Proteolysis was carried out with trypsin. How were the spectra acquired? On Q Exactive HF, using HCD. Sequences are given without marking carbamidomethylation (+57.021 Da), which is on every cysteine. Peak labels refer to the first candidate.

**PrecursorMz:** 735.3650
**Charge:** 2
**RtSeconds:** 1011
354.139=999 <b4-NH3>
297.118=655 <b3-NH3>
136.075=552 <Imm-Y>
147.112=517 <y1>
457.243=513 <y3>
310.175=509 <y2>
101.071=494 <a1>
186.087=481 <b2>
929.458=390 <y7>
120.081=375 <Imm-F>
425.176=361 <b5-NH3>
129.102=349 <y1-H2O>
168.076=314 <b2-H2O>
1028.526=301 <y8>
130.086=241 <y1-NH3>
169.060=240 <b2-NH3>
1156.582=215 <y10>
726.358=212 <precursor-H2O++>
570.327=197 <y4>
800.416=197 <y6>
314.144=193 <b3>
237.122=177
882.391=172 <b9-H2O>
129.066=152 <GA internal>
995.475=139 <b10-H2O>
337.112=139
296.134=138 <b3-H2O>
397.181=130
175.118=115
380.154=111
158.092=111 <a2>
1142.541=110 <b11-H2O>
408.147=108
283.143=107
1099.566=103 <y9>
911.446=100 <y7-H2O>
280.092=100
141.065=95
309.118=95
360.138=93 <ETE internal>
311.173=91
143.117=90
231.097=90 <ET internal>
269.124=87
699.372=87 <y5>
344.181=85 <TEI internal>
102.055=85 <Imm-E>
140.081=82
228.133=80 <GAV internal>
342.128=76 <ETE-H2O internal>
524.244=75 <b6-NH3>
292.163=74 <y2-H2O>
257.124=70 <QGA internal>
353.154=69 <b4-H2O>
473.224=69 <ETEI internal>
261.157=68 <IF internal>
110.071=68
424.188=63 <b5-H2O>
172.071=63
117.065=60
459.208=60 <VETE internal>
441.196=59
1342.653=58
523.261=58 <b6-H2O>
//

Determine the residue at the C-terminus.
The residue is lysine (K).

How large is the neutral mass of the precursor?
That works out to 1468.715 Da: (m/z − 1.00728) × 2.

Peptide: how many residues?
Its length is 13 residues.

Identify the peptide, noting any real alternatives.
QGQGAVETEIFYK 99%